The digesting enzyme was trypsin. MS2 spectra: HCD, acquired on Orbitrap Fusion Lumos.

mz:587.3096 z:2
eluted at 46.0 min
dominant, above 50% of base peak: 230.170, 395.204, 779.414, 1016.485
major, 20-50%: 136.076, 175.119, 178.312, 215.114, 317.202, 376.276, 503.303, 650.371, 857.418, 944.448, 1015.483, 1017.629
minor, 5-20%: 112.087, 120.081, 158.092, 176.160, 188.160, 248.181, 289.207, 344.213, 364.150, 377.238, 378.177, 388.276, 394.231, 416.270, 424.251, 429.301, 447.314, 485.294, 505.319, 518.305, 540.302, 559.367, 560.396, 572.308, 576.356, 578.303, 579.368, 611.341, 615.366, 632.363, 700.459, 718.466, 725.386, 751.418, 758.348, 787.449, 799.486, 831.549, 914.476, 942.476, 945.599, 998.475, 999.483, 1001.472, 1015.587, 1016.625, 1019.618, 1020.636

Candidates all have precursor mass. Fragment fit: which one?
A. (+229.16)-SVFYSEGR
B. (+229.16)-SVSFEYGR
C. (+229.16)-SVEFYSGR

It is B, (+229.16)-SVSFEYGR.

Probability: 99%
Fragment annotation:
175.119 y1 +R
395.204 y3 +YG
758.348 y6 +SFE
857.418 y7 +V
317.202 b1 +(+229.16)-S
416.270 b2 +V
503.303 b3 +S
650.371 b4 +F
779.414 b5 +E
942.476 b6 +Y
158.092 y1-NH3
215.114 y2-NH3
378.177 y3-NH3
485.294 b3-H2O
632.363 b4-H2O
289.207 a1
388.276 a2
751.418 a5
914.476 a6
578.303 p-H2O²⁺
364.150 internal SFE
112.087 Imm-R-NH3
120.081 Imm-F
136.076 Imm-Y
230.170 intact tag